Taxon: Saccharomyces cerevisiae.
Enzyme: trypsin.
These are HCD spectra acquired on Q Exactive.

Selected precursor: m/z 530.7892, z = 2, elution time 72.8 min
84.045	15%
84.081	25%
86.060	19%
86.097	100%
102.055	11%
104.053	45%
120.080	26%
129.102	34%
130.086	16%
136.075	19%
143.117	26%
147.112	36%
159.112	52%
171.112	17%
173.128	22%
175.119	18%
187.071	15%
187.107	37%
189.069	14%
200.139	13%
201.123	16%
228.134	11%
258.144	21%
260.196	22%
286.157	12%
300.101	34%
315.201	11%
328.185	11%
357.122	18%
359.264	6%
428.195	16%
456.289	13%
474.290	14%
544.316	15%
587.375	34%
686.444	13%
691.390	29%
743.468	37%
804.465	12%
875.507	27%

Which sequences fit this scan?
1. EGMGVIDVIK, probability 99%

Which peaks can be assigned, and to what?
147.11 y1 | 260.20 y2 | 359.26 y3 | 474.29 y4 | 587.38 y5 | 686.44 y6 | 743.47 y7 | 187.07 b2 | 129.10 y1-H2O | 130.09 y1-NH3 | 300.10 b3-H2O | 357.12 b4-H2O | 102.06 a1 | 189.07 internal GM | 328.19 internal VID | 84.05 immonium E-H2O | 84.08 immonium K-NH3 | 86.10 immonium L/I | 104.05 immonium M

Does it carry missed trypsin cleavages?
None present.

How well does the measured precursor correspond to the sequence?
Compared with the calculated m/z (530.7890), the error amounts to +0.4 ppm.